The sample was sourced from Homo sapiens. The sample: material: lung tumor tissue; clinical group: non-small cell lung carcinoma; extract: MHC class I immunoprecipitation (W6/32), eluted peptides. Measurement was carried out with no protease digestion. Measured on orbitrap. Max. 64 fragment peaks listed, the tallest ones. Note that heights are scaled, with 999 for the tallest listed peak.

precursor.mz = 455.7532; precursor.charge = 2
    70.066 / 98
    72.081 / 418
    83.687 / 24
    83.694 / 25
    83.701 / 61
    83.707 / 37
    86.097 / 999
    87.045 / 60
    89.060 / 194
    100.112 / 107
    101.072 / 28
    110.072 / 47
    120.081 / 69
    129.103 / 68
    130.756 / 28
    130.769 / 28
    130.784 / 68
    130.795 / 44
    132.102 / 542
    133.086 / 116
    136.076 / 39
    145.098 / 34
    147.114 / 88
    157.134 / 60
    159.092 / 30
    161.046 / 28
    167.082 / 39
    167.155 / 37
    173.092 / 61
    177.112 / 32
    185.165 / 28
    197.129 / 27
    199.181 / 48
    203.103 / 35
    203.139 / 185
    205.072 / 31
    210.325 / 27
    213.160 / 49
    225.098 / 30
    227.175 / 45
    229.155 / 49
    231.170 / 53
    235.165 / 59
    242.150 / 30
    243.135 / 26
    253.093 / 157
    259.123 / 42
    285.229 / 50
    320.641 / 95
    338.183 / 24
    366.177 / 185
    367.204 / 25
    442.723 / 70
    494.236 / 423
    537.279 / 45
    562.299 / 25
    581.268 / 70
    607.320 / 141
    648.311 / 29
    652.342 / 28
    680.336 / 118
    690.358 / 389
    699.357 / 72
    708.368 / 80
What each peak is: 86.097 = imm. L/I, 132.102 = y(1), 494.236 = b(4), 690.358 = b(6)-H2O, 203.139 = y(2), 366.177 = b(3), 253.093 = b(2), 607.320 = b(5), 708.368 = b(6), 173.092 = internal TA, 110.072 = imm. H, 145.098 = internal TA-CO, 225.098 = a(2), 242.150 = internal IQ, 101.072 = imm. Q, 338.183 = a(3)
Candidates:
- DHIQITAL (0.99)
Share of listed intensity explained: 53%; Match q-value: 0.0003; Protein: Ubiquitin thioesterase OTUB2 (OTUB2, Q96DC9); Location: 176-183; Measured neutral mass: 909.492 Da